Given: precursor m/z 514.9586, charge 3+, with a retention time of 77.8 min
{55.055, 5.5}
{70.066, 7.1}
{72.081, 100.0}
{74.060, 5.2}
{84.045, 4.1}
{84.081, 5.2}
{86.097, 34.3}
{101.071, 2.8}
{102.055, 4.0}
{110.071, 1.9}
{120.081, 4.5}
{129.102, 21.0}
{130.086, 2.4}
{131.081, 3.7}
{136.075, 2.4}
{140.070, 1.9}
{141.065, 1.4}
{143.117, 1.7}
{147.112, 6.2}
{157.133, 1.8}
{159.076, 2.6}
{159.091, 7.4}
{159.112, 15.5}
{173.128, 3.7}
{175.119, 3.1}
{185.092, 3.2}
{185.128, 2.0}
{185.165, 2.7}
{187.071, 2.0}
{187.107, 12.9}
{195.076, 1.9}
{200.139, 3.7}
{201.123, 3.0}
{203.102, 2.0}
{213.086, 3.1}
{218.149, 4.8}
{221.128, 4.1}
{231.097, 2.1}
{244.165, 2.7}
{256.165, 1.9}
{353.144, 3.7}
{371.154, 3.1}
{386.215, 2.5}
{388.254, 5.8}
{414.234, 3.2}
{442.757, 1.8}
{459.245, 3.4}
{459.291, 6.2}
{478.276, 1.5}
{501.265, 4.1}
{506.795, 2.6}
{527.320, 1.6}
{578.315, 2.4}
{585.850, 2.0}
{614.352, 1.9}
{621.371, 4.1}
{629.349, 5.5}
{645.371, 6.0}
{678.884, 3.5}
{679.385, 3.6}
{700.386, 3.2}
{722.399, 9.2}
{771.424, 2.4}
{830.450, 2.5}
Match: VSDAKVLGQWAGLAK (high)
Chemical formula: C70H115N19O20
Intensity explained: 75%
Protein: 40S ribosomal protein S12 (CNAG_02754, J9VID8)
Position in protein: 96-110
Precursor neutral mass: 1541.854 Da
Stretches of unproven order: V6-L7, G8-Q9, G12-L13
Peaks accounted for:
{55.055, 5.5} <?>
{70.066, 7.1} <?>
{72.081, 100.0} <imm(V)>
{74.060, 5.2} <y1++>
{84.045, 4.1} <imm(Q-NH3)>
{84.081, 5.2} <imm(K-NH3)>
{86.097, 34.3} <imm(L/I)>
{101.071, 2.8} <imm(Q)>
{102.055, 4.0} <?>
{110.071, 1.9} <?>
{120.081, 4.5} <?>
{129.102, 21.0} <y1-H2O+>
{130.086, 2.4} <y1-NH3+>
{131.081, 3.7} <?>
{136.075, 2.4} <?>
{140.070, 1.9} <?>
{141.065, 1.4} <?>
{143.117, 1.7} <?>
{147.112, 6.2} <y1+>
{157.133, 1.8} <int LA-CO>
{159.076, 2.6} <int DA-CO>
{159.091, 7.4} <imm(W)>
{159.112, 15.5} <a2+>
{173.128, 3.7} <?>
{175.119, 3.1} <?>
{185.092, 3.2} <?>
{185.128, 2.0} <int LA>
{185.165, 2.7} <?>
{187.071, 2.0} <int DA>
{187.107, 12.9} <b2+>
{195.076, 1.9} <?>
{200.139, 3.7} <y2-H2O+>
{201.123, 3.0} <y2-NH3+>
{203.102, 2.0} <?>
{213.086, 3.1} <?>
{218.149, 4.8} <y2+>
{221.128, 4.1} <?>
{231.097, 2.1} <?>
{244.165, 2.7} <?>
{256.165, 1.9} <?>
{353.144, 3.7} <?>
{371.154, 3.1} <?>
{386.215, 2.5} <?>
{388.254, 5.8} <y4+>
{414.234, 3.2} <int DAKV>
{442.757, 1.8} <?>
{459.245, 3.4} <?>
{459.291, 6.2} <y5+>
{478.276, 1.5} <?>
{501.265, 4.1} <b5+>
{506.795, 2.6} <?>
{527.320, 1.6} <?>
{578.315, 2.4} <b11++>
{585.850, 2.0} <y11++>
{614.352, 1.9} <?>
{621.371, 4.1} <y12++>
{629.349, 5.5} <?>
{645.371, 6.0} <y6+>
{678.884, 3.5} <y13++>
{679.385, 3.6} <y13++ isotope>
{700.386, 3.2} <?>
{722.399, 9.2} <y14++>
{771.424, 2.4} <?>
{830.450, 2.5} <y8+>

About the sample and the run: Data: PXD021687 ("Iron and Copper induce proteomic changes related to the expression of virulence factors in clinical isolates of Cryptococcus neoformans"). This sample is of Cryptococcus neoformans VNI origin. Experimental condition: strain: clinical isolate 2807 (VNI); material: cytoplasmic protein extract of yeast cells; medium: minimal medium. Digestion enzyme: trypsin. Measured on Q Exactive HF.